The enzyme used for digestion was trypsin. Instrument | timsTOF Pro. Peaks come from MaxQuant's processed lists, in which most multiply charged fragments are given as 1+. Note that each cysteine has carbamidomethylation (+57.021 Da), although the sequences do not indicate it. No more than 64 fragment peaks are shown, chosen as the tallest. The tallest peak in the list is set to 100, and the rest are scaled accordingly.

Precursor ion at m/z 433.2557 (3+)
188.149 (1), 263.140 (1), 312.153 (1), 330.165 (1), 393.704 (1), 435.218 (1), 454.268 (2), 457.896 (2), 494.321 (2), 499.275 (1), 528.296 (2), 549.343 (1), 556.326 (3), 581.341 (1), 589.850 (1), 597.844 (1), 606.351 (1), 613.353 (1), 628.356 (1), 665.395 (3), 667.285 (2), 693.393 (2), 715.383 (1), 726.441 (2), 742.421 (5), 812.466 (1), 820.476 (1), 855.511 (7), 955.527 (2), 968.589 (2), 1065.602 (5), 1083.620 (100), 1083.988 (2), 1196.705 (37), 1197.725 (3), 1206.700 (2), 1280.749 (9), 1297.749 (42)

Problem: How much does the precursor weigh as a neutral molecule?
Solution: The expression (m/z − 1.00728) × 3 evaluates to 1296.745 Da.

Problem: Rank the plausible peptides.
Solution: TLDILK(+86.04)HFPK
Reliability: 90%

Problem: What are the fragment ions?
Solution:
  312.153 b3-H2O
  330.165 b3
  454.268 b7^2+
  528.296 y4
  556.326 b5
  589.850 y9-H2O^2+
  742.421 y5
  855.511 y6
  968.589 y7
  1065.602 y8-H2O
  1083.620 y8
  1196.705 y9
  1297.749 parent